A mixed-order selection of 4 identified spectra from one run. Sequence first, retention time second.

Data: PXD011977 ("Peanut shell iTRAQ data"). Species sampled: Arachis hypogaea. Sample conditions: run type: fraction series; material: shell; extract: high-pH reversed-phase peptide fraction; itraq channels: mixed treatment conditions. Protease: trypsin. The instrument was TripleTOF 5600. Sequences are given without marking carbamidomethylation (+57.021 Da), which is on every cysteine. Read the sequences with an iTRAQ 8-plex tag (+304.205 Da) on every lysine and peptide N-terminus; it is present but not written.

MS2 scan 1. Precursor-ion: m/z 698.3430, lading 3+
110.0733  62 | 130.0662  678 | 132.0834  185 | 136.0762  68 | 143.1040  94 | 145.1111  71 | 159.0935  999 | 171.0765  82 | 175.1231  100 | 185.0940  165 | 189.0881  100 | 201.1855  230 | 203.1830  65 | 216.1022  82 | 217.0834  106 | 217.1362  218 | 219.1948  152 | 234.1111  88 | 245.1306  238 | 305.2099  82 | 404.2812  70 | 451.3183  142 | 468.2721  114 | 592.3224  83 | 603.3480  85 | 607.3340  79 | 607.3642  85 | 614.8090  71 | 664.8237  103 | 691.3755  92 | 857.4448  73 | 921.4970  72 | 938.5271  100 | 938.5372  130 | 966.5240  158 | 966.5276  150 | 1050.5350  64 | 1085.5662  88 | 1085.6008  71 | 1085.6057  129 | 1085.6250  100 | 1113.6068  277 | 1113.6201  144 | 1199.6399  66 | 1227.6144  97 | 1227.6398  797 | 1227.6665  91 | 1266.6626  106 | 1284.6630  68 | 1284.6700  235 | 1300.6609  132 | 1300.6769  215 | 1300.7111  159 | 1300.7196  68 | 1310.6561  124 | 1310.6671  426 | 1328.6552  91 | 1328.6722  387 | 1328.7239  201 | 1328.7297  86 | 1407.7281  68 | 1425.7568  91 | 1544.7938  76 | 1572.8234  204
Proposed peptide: YRPSSAFNTPFWTTN
Confidence: secure, 98%
Annotation: 136.0762 immonium Y, 159.0935 immonium W, 216.1022 y2-H2O, 217.0834 y2-NH3, 234.1111 y2, 468.2721 b1, 938.5372 a6, 966.5276 b6, 1085.6057 a7, 1113.6068 b7, 1227.6398 b8, 1310.6671 b9-H2O, 1328.6722 b9, 1407.7281 b10-H2O, 1425.7568 b10, 1572.8234 b11
Eluted at 34.4 min

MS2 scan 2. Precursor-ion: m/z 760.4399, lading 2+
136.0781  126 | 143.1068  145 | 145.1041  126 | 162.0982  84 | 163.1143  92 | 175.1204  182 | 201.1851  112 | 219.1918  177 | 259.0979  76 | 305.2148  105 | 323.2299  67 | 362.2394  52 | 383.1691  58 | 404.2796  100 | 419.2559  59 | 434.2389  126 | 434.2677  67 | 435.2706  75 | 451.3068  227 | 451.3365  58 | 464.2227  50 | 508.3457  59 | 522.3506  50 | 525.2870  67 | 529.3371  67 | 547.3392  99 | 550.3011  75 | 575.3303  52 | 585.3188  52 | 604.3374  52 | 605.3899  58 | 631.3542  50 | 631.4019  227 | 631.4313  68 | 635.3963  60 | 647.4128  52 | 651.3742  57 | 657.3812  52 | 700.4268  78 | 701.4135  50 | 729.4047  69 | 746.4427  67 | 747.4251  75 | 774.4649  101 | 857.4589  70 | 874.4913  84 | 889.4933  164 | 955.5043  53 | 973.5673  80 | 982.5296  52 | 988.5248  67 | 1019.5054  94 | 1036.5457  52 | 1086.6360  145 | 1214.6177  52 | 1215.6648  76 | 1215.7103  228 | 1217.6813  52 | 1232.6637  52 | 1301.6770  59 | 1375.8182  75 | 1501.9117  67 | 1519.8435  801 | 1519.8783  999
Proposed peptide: ELVQN[Deamidated]MLVLR
Confidence: secure, 99%
Annotation: 175.1204 y1, 305.2148 intact tag, 529.3371 b2-H2O, 547.3392 b2, 631.4019 y5, 729.4047 y6-NH3, 774.4649 b4, 857.4589 y7-NH3, 874.4913 y7, 889.4933 b5, 973.5673 y8, 1086.6360 y9, 1215.6648 b8-NH3, 1232.6637 b8, 1519.8783 p
Eluted at 31.2 min

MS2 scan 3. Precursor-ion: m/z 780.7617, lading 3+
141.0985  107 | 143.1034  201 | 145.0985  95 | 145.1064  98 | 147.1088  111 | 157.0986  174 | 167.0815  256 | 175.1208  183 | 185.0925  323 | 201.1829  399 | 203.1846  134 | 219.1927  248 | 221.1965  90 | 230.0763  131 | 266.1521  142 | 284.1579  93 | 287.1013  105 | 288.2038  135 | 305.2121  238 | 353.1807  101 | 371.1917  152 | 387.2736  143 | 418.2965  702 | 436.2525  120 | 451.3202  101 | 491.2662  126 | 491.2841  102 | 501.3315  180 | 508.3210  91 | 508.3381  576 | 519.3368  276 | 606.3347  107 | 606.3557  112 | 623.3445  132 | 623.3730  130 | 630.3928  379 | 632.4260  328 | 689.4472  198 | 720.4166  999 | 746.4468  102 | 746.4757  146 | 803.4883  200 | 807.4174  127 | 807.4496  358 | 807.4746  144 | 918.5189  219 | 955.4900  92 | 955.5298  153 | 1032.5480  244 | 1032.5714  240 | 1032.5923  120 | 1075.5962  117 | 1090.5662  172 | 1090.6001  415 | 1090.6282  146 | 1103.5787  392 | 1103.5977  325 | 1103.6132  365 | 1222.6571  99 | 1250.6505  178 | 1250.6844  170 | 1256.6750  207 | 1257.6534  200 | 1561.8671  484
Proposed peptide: LTLGGGN[Deamidated]NAFPSVSPDGK
Confidence: probable, 95%
Annotation: 157.0986 PS-CO internal, 167.0815 PS-H2O internal, 185.0925 PS internal, 230.0763 N[Deamidated]N internal, 284.1579 PSV internal, 305.2121 intact tag, 371.1917 PSVS internal, 418.2965 b1, 451.3202 y1, 501.3315 b2-H2O, 508.3381 y2, 519.3368 b2, 606.3347 y3-NH3, 623.3730 y3, 632.4260 b3, 689.4472 b4, 720.4166 y4, 746.4757 b5, 803.4883 b6, 807.4496 y5, 918.5189 b7, 1032.5714 b8, 1075.5962 a9, 1090.6001 y8, 1103.5977 b9
Eluted at 27.6 min

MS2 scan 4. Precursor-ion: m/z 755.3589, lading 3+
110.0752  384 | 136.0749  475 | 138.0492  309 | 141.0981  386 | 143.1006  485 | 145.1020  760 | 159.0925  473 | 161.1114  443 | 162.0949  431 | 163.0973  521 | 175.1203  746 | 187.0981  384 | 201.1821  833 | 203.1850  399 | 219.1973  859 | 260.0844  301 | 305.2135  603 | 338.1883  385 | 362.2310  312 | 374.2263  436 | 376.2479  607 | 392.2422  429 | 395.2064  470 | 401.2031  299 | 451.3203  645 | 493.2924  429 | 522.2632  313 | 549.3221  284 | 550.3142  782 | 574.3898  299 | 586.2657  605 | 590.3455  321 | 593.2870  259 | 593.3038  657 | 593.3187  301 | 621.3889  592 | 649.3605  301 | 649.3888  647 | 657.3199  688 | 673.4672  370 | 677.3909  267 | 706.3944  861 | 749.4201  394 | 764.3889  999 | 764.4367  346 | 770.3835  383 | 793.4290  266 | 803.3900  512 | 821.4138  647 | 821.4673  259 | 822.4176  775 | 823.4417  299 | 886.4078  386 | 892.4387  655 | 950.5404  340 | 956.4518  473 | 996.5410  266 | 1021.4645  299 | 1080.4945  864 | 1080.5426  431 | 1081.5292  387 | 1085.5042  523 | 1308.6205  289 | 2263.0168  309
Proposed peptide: STGVDGSGDVEAN[Deamidated]LATM[Oxidation]YR
Confidence: secure, 98%
Annotation: 136.0749 immonium Y, 175.1203 y1, 305.2135 intact tag, 338.1883 y2, 392.2422 b1, 401.2031 N[Deamidated]LAT internal, 493.2924 b2, 550.3142 b3, 586.2657 y4, 593.3038 y5-CH4SO, 621.3889 a4, 649.3888 b4, 770.3835 y6, 821.4138 y7-CH4SO, 886.4078 y17++, 956.4518 y8, 1080.4945 b9, 1085.5042 y9, 1308.6205 b11
Eluted at 15.0 min